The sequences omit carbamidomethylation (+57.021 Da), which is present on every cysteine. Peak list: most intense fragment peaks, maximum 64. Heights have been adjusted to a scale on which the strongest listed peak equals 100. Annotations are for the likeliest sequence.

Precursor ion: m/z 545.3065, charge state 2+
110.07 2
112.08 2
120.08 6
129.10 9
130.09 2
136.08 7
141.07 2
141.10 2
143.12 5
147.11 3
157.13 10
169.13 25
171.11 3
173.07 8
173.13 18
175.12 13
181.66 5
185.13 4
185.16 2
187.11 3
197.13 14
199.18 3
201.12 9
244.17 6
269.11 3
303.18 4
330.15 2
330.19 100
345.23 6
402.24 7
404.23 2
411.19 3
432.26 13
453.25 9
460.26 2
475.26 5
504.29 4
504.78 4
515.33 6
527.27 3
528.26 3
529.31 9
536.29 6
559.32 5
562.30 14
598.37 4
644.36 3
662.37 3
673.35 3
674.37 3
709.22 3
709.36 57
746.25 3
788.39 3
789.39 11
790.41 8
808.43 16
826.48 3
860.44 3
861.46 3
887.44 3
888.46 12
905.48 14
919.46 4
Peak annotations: 120.08 -> immonium F | 157.13 -> a2 | 175.12 -> y1 | 185.13 -> b2 | 453.25 -> y8(2+) | 475.26 -> y4 | 562.30 -> y5 | 709.36 -> y6 | 808.43 -> y7 | 888.46 -> y8-17 | 905.48 -> y8
Likeliest peptide: LAPVFSAQTR
Probability correct: 98%
Other contenders: n/a
PTMs: none
Calculated mass: 1088.5978 Da
Precursor error: +0.6 ppm
Intensity explained: 30%
Cleavages seen: 6 of 9
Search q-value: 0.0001
Protein: Phosphoenolpyruvate guanylyltransferase (fbiD, P9WP83)
Position in protein: 26-35
Protein's organism: Mycobacterium tuberculosis
Order not shown by the fragments: L1-A2, A7-T9

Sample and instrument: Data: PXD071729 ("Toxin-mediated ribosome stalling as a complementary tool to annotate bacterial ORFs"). The sample is from Mycobacterium tuberculosis H37Rv. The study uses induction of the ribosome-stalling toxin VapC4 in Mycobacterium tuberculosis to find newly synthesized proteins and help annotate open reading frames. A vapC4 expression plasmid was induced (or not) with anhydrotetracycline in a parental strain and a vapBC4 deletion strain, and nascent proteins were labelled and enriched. Proteins were cut into peptides with trypsin. MS/MS acquired on Orbitrap Eclipse.